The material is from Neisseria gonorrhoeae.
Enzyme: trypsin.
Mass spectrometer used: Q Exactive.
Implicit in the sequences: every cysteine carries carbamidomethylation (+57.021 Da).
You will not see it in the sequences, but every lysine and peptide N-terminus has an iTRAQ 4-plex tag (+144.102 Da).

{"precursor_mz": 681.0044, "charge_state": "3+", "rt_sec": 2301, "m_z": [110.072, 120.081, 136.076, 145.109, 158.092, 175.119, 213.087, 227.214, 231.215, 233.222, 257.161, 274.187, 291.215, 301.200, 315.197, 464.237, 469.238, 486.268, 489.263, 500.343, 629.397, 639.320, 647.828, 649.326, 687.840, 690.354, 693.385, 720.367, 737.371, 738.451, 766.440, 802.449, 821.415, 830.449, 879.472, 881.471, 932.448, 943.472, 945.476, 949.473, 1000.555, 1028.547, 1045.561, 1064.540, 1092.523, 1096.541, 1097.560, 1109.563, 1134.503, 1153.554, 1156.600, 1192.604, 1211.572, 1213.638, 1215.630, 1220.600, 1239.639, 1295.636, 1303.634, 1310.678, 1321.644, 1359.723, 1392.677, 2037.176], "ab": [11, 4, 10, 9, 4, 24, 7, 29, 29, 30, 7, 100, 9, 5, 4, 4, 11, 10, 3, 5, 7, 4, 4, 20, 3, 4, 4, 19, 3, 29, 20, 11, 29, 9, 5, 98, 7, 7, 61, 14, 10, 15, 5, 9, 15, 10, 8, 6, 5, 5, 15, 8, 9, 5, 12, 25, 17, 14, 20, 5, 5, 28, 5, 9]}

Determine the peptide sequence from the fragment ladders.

With a charge of 3+, the precursor at m/z 681.0044 amounts to 2039.991 Da as a neutral molecule.

Series: y; read from: C-terminus; start: water plus a proton (19.018):
y1 175.119: +156.101 = R
y2 274.187: +99.068 = V
y4 486.268: +212.081 = perhaps D + P (order unknown)
y5 649.326: +163.058 = Y
y6 720.367: +71.041 = A
y7 821.415: +101.048 = T
y8 949.473: +128.058 = Q
y9 1096.541: +147.068 = F
y10 1211.572: +115.031 = D
The gap from the last y ion to the whole peptide (MH+) is 829.43, which corresponds to residues not identified by this step

b ladder, starting at 1.007 for a proton, read from the N-terminus:
b(n) 693.385: +692.378 = residues not identified by this step
b(n) 830.449: +137.064 = H
b(n) 945.476: +115.027 = D
b(n) 1220.600: +275.124 = perhaps F + Q (order unknown)
b(n) 1321.644: +101.044 = T
b(n) 1392.677: +71.033 = A

From these steps alone: [692.378]HDFQTAY[212.081]VR.

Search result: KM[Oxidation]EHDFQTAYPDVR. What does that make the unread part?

- [iTRAQ4plex]-K[iTRAQ4plex]M[Oxidation]E: calculated 692.377, observed 692.378
- PD: calculated 212.080, observed 212.081
Its calculated mass is 2039.998 Da, and the precursor gives 2039.991.

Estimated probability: 99%
Fragment matches: 274.187 -> y2 | 881.471 -> b5-CH4SO | 945.476 -> b5 | 821.415 -> y7 | 1220.600 -> b7 | 175.119 -> y1 | 649.326 -> y5 | 1303.634 -> b8-H2O | 766.440 -> b4-CH4SO | 720.367 -> y6 | 1156.600 -> b7-CH4SO | 949.473 -> y8 | 469.238 -> y4-NH3 | 802.449 -> a4 | 110.072 -> Imm-H | 1096.541 -> y9 | 136.076 -> Imm-Y | 486.268 -> y4 | 830.449 -> b4 | 145.109 -> whole tag | 1211.572 -> y10 | 1192.604 -> a7 | 257.161 -> y2-NH3 | 932.448 -> y8-NH3 | 213.087 -> PD internal | 1321.644 -> b8 | 1392.677 -> b9 | 500.343 -> b2-CH4SO | 120.081 -> Imm-F | 158.092 -> y1-NH3 | 464.237 -> b5-H2O++ | 693.385 -> b3 | 687.840 -> b9-H2O++